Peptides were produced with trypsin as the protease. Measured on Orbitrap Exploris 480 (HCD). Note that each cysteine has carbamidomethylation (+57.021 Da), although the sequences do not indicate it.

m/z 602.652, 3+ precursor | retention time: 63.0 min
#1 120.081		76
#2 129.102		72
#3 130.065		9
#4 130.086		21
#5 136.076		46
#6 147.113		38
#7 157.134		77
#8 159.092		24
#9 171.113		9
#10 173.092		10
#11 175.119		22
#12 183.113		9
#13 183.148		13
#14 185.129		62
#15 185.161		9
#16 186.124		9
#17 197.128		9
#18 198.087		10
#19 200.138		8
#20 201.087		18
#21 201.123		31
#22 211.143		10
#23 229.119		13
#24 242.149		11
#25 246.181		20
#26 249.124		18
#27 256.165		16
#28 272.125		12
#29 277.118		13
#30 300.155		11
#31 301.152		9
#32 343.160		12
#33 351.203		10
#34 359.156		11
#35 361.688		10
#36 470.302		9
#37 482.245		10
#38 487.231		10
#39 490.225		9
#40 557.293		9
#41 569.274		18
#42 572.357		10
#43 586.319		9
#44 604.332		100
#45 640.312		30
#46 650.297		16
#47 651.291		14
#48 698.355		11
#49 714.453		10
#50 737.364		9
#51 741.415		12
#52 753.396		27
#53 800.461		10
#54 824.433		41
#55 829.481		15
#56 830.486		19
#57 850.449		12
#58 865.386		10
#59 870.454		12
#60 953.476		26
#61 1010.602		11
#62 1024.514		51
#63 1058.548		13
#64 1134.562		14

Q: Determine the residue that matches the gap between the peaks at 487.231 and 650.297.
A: Gap of 163.066 observed, consistent with residue mass 163.063 for tyrosine (Y).

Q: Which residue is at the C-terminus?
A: K, lysine.

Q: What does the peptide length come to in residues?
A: Residues: 15.

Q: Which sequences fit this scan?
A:
- GDKWYVDLDNIQIVK - very strong

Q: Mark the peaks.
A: 129.102: y1-H2O | 130.086: y1-NH3 | 136.076: imm(Y) | 147.113: y1 | 159.092: imm(W) | 246.181: y2 | 301.152: b3 | 470.302: y4-NH3 | 487.231: b4 | 650.297: b5 | 714.453: y6 | 829.481: y7